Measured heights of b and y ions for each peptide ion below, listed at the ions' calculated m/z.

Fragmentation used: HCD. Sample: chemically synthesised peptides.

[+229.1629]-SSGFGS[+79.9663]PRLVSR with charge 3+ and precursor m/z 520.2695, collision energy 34
364.232   999 "y6++"
175.119   180 "y1"
461.256   120 "b3"
474.303   110 "y4"
608.324   100 "b4"
665.346   60 "b5"
361.219   50 "y3"
262.151   30 "y2"
404.234   30 "b2"
317.202   20 "b1"

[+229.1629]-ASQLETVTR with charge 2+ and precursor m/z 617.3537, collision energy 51
516.298   999 "b3"
175.119   759 "y1"
388.239   370 "b2"
629.382   350 "b4"
301.207   330 "b1"
758.425   280 "b5"
276.167   150 "y2"
476.283   140 "y4"
375.235   70 "y3"
605.325   50 "y5"
718.409   30 "y6"
859.472   30 "b6"
933.500   20 "y8"

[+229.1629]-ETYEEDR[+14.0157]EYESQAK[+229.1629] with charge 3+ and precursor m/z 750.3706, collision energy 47
359.213   999 "b1"
376.276   759 "y1"
460.260   729 "b2"
447.313   709 "y2"
752.366   579 "b4"
623.324   500 "b3"
662.403   370 "y4"
996.436   350 "b6"
881.409   220 "b5"
575.371   180 "y3"
791.446   140 "y5"
627.338   110 "y8++"
954.509   80 "y6"
684.852   70 "y9++"
1083.552   40 "y7"
583.780   30 "b7++"
794.354   20 "b10++"

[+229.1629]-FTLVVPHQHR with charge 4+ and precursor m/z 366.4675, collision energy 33
337.678   999 "y5++"
478.286   809 "b2"
289.151   789 "y4++"
377.239   629 "b1"
440.236   509 "y3"
674.348   420 "y5"
577.295   320 "y4"
175.119   290 "y1"
591.370   240 "b3"
312.178   170 "y2"
387.212   70 "y6++"
690.439   50 "b4"
773.417   20 "y6"
436.746   10 "y7++"

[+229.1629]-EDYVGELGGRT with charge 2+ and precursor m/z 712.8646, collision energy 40
474.240   999 "b2"
922.436   639 "b6"
637.303   529 "b3"
951.489   509 "y9"
793.393   380 "b5"
736.371   310 "b4"
503.294   300 "y5"
359.213   260 "b1"
689.358   160 "y7"
1066.516   160 "y10"
653.335   110 "b10++"
788.426   100 "y8"
1035.520   100 "b7"
390.210   80 "y4"
1092.541   70 "b8"
1149.562   70 "b9"
333.188   40 "y3"
120.066   30 "y1"
276.167   30 "y2"
632.336   30 "y6"

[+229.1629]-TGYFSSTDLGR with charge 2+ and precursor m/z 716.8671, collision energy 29
345.224   999 "y3"
1088.510   599 "b8"
175.119   150 "y1"
331.218   120 "b1"
1102.516   110 "y10"
698.371   100 "b4"
551.303   90 "b3"
735.363   70 "y7"
882.432   60 "y8"
388.239   50 "b2"
785.403   50 "b5"
872.435   50 "b6"
1045.495   50 "y9"
1201.594   50 "b9"
1258.615   50 "b10"
232.140   30 "y2"
973.483   30 "b7"

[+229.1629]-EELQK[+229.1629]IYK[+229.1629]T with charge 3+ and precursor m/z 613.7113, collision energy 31
543.832   999 "b5++"
600.374   999 "b6++"
676.439   888 "y7++"
640.387   833 "y3"
740.961   833 "y8++"
488.255   555 "b2"
753.471   500 "y4"
681.905   444 "b7++"
359.213   333 "b1"
477.323   278 "y2"
555.868   278 "y5++"
601.339   278 "b3"
619.897   278 "y6++"
729.398   278 "b4"
1199.740   111 "b6"

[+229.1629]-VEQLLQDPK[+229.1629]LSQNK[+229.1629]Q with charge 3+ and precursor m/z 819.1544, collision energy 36
700.935   999 "y8++"
1055.593   260 "b7"
586.340   120 "b3"
699.424   120 "b4"
329.239   100 "b1"
458.281   100 "b2"
812.508   70 "b5"
833.468   50 "y5"
504.334   30 "y2"
618.377   30 "y3"
755.456   30 "b9++"
940.567   30 "b6"
946.552   30 "y6"
652.409   20 "y7++"
746.436   20 "y4"
758.448   20 "y9++"
879.020   20 "y11++"
1064.112   20 "y14++"
1400.863   20 "y8"
811.998   10 "b10++"
822.478   10 "y10++"
935.562   10 "y12++"

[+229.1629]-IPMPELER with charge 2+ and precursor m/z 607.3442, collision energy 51
175.119   999 "y1"
343.254   769 "b1"
571.348   390 "b3"
417.246   230 "y3"
643.341   180 "y5"
440.307   130 "b2"
871.434   130 "y7"
304.162   110 "y2"
322.174   40 "y5++"
546.288   40 "y4"
774.381   40 "y6"
797.443   30 "b5"

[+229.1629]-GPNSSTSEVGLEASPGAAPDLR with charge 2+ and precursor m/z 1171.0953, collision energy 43
288.203   999 "y2"
175.119   300 "y1"
989.474   180 "b8"
287.192   160 "b1"
498.287   110 "b3"
585.319   90 "b4"
672.351   90 "b5"
796.431   90 "y8"
954.500   80 "y10"
1145.564   80 "b10"
500.283   70 "y4"
773.399   60 "b6"
860.431   60 "b7"
1088.542   60 "b9"
883.463   40 "y9"
1253.648   40 "y13"
571.320   30 "y5"
642.357   30 "y6"
1387.690   30 "b12"
384.244   20 "b2"
699.378   20 "y7"
1083.543   20 "y11"
1258.648   20 "b11"
1352.717   20 "y14"

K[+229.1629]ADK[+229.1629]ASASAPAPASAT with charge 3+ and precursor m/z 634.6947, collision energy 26
728.930   999 "b11++"
644.885   330 "b9++"
446.225   190 "y5"
812.975   180 "b13++"
856.491   90 "b14++"
609.366   40 "b8++"
614.314   40 "y7"
191.103   30 "y2"
278.135   30 "y3"
693.411   30 "b10++"
120.066   20 "y1"
565.850   20 "b7++"